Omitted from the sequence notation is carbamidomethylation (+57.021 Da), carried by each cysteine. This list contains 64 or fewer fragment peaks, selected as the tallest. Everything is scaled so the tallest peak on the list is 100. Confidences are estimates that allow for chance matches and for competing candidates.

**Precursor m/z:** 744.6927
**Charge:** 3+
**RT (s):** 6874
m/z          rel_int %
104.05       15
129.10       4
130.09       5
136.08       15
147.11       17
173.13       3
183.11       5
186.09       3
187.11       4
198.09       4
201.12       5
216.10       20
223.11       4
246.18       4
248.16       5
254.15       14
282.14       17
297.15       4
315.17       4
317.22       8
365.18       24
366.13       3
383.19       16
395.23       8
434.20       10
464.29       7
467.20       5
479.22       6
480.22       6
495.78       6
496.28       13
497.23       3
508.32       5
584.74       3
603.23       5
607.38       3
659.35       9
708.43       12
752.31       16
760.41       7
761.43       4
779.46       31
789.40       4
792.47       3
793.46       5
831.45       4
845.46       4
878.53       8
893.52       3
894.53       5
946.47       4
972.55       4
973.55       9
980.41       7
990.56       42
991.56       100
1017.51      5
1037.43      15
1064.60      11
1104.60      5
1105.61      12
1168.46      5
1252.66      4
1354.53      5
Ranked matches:
1. ANSGHPGMPMGMADVATVLFTK - confident, 99%
Molecular formula: C96H154N26O29S3 | Theoretical neutral mass: 2231.0537 Da | Error: +1.1 ppm | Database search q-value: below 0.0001 | Precursor neutral mass: 2231.056 Da | Stretches of unproven order: A1-N2, S3-H5, P6-M8, P9-M10, A13-D14
Labelled peaks:
Imm-M 104.05
y1-H2O 129.10
y1-NH3 130.09
y1 147.11
b2 186.09
y2 248.16
y3 395.23
b5 467.20
y4 508.32
b12++ 584.74
int PMGMAD 603.23
y5 607.38
y6 708.43
b8 752.31
y7 779.46
y8 878.53
b10 980.41
b11 1037.43
y10 1064.60
b12 1168.46
y12 1252.66
b14 1354.53
Another precursor seems to contribute: YSDVQLEHMLADAGGMQLVR [z=3] - b3 366.13, y7 760.41, y8 831.45, y9 946.47, y10 1017.51

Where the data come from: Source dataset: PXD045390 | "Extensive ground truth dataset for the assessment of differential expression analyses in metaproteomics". Peptides were produced with trypsin as the protease. Peptides were fragmented with HCD and the spectra were recorded on Orbitrap Exploris 480.